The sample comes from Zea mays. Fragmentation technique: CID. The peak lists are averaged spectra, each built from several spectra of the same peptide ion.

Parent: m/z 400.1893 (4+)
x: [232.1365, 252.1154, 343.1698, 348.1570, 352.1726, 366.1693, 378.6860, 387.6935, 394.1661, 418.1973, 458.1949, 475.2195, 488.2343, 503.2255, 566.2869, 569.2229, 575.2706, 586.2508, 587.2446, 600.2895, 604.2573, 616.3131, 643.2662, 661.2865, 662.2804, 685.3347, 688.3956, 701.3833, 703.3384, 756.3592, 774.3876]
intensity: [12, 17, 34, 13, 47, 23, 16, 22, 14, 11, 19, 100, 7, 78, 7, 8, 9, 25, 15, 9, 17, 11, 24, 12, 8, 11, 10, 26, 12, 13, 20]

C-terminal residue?
R, that is, arginine.

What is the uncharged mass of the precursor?
1596.728 Da, which is the difference m/z − 1.00728 multiplied by 4.

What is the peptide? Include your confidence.
HDLHISAYGEGNER
Match confidence: secure, 99%

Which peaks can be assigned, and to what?
418.1973,y3
475.2195,y4
604.2573,y5
661.2865,y6
366.1693,b3
503.2255,b4
252.1154,b4 2+
616.3131,b5
703.3384,b6
352.1726,b6 2+
774.3876,b7
387.6935,b7 2+
458.1949,y4-NH3
586.2508,y5-H2O
587.2446,y5-NH3
643.2662,y6-H2O
348.1570,b3-H2O
685.3347,b6-H2O
343.1698,b6-H2O 2+
756.3592,b7-H2O
378.6860,b7-H2O 2+
662.2804,y6 isotope

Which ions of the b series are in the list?
b3, b4, b5, b6 and b7.

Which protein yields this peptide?
Glutamine synthetase, chloroplastic (GLN2, P25462), residues 328 to 341.